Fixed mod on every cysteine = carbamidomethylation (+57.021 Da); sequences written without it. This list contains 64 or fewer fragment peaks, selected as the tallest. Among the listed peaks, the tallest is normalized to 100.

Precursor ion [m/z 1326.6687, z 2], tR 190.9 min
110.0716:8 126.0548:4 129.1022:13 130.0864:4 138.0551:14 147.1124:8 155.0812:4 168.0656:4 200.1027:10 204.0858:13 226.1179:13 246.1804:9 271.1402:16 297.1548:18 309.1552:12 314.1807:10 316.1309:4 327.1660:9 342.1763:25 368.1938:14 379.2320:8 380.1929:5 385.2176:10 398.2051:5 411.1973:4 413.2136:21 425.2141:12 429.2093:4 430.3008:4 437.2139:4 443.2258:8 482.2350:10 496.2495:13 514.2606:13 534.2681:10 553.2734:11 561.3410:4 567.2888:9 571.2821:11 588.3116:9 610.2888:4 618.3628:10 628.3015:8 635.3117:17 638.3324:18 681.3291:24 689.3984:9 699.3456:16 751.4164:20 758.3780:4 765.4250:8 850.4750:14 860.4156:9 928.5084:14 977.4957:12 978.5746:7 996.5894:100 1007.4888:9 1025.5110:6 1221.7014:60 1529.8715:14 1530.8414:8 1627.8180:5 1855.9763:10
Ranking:
1. GAAAAATGQPGTAPAGT(ph)PGAPPLAGMAIVK [99%]
Mods: phosphorylation on T17; Molecular formula: C112H187N32O38PS; Theoretical neutral mass: 2651.3142 Da; Precursor error: +3.2 ppm; Matched intensity: 63%; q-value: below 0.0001; Protein match: Transcription intermediary factor 1-beta (TRIM28, Q13263); Position in protein: 525-554; Neutral mass: 2651.323 Da; Order not fixed by the main ion series: G1-A3, P10-A13, P14-T17, P18-A20, P21-L23, A27-I28
Peak identities:
147.1124,y1
246.1804,y2
430.3008,y4
561.3410,y5
618.3628,y6
689.3984,y7
996.5894,y10
1221.7014,y13
1627.8180,y17
977.4957,y21++
200.1027,b3
271.1402,b4
342.1763,b5
413.2136,b6
514.2606,b7
571.2821,b8
699.3456,b9
129.1022,y1-H2O
130.0864,y1-NH3
765.4250,y17-H3PO4++
928.5084,y21-H3PO4++
496.2495,b7-H2O
553.2734,b8-H2O
681.3291,b9-H2O
1007.4888,b13-H2O
314.1807,a5
385.2176,a6
155.0812,PG internal
226.1179,QP internal
297.1548,APAG internal
327.1660,PGTA internal
379.2320,APPL internal

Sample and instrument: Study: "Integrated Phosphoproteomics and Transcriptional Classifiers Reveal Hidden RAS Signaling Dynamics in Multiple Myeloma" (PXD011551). The material is from Homo sapiens. The sample: health: multiple myeloma; strain: AMO-1; extract: phosphopeptide enrichment (Fe3+-IMAC). The digestion used trypsin. The peptide ions were fragmented by HCD; the mass spectrometer was Q Exactive Plus.